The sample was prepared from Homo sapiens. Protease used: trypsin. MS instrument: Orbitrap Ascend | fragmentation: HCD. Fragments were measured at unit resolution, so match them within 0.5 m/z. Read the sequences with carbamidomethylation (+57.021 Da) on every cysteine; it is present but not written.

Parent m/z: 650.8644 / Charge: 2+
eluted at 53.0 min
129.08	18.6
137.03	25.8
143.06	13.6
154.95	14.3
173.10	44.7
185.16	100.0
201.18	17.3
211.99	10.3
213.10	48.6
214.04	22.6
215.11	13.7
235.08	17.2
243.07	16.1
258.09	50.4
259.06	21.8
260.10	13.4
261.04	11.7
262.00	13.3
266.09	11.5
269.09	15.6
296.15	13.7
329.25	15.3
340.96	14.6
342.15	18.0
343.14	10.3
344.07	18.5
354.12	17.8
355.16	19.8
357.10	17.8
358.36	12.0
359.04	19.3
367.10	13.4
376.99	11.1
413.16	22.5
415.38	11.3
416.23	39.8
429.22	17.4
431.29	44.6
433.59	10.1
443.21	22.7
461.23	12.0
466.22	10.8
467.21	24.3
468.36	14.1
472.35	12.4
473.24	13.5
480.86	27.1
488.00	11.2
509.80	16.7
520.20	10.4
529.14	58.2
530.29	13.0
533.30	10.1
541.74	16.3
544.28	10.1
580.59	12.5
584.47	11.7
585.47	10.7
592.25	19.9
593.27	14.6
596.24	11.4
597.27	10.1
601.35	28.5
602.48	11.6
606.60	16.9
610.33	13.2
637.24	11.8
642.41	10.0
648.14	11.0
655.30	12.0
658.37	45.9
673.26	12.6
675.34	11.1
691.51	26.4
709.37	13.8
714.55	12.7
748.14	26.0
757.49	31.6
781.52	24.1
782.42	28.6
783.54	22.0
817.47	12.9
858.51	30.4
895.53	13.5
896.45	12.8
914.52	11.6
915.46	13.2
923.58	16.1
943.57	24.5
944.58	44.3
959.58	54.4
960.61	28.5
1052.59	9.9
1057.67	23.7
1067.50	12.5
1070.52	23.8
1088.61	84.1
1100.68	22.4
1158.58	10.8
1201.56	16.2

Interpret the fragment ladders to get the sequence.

The precursor is at m/z 650.8644, its charge is 2+, and its neutral mass is 1299.714 Da.

y ions read from the C-terminal end; the starting point is water plus a proton (19.018):
y2 269.09: +250.07 = a mass that would fit H + L/I, or S + Y
y3 416.23: +147.14 = F
y4 529.14: +112.91 = L/I
y5 658.37: +129.23 = E
y6 757.49: +99.12 = V
y7 858.51: +101.02 = T
y8 959.58: +101.07 = T
y9 1088.61: +129.03 = E
y10 1201.56: +112.95 = L/I
Mass difference, last y ion to MH+: 99.16 = V

b ladder from the N-terminus, baseline proton = 1.007:
b2 213.10: +212.09 = a mass that would fit D + P, or L/I + V
b3 342.15: +129.05 = E
b4 443.21: +101.06 = T
b5 544.28: +101.07 = T

So far the sequence reads VLETTVELF{250.07}, with masses in place of the unread parts. L = Leu or Ile.

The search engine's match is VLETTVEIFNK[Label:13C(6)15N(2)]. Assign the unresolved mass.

The gap of 250.07 is NK[Label:13C(6)15N(2)], calculated 250.152.
Whole peptide: calculated 1299.717 Da, measured 1299.714.

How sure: almost certain, 99%
Peaks accounted for:
269.09,y2
416.23,y3
529.14,y4
658.37,y5
757.49,y6
858.51,y7
959.58,y8
1088.61,y9
1201.56,y10
601.35,y10^2+
213.10,b2
342.15,b3
443.21,b4
544.28,b5
185.16,a2
530.29,y4 iso1
960.61,y8 iso1